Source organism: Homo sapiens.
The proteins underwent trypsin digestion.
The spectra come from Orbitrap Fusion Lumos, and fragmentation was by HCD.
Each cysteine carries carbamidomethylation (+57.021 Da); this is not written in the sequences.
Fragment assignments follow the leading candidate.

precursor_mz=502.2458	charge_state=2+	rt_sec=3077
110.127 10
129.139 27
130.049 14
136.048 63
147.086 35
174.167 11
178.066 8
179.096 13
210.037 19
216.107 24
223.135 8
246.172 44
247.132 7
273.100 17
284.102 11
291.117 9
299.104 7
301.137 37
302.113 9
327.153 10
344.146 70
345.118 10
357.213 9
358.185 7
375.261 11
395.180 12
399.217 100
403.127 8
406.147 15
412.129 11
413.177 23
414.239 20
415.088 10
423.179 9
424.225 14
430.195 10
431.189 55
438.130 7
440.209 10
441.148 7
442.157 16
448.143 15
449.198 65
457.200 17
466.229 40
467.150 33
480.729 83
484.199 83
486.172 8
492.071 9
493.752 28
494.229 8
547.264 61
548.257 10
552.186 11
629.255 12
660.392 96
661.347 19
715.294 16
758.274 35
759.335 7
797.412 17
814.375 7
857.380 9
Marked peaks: 246.17 (y2) | 547.26 (y5) | 797.41 (y7) | 399.22 (y7(2+)) | 344.15 (b2) | 629.26 (b5) | 857.38 (b7) | 357.21 (y3-H2O) | 358.19 (y3-NH3) | 493.75 (precursor-NH3(2+))
Suggested sequence: [+43.0058]-YHIGDEVK (prob. 0.85)
Modified residues: carbamylation on the N-terminus | Explained intensity: 24% | Cleavages seen: 6 of 7 | Protein match: Protein RRP5 homolog (PDCD11, Q14690) | Order taken from the database: G4-D5